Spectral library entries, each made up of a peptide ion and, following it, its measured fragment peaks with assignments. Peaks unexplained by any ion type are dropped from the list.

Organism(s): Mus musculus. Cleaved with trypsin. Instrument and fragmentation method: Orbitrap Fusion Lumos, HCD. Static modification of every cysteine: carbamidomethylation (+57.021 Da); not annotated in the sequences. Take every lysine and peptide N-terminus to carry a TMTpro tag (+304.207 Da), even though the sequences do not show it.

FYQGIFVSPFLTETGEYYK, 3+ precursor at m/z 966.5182
120.081 0.569 (Imm-F)
136.076 0.168 (Imm-Y)
185.092 0.114 (internal-SP)
187.071 0.086 (internal-GE)
217.133 0.297 (internal-PF-CO)
245.129 0.438 (internal-PF)
288.119 0.094 (internal-ETG)
305.214 0.415 (cleaved tag)
332.161 0.120 (internal-SPF)
358.213 0.122 (internal-PFL)
424.289 0.114 (a1)
451.320 0.998 (y1)
452.283 0.251 (b1)
614.384 0.534 (y2)
615.347 0.188 (b2)
743.406 0.357 (b3)
777.448 0.319 (y3)
800.427 0.873 (b4)
885.514 0.237 (a5)
906.490 0.091 (y4)
913.509 1.000 (b5)
963.509 0.293 (y5)
1032.582 0.089 (a6)
1060.580 0.598 (b6)
1064.558 0.226 (y6)
1159.643 0.405 (b7)
1193.602 0.085 (y7)
1228.664 0.161 (b8-H2O)
1246.680 0.342 (b8)
Confidence: very high, 99%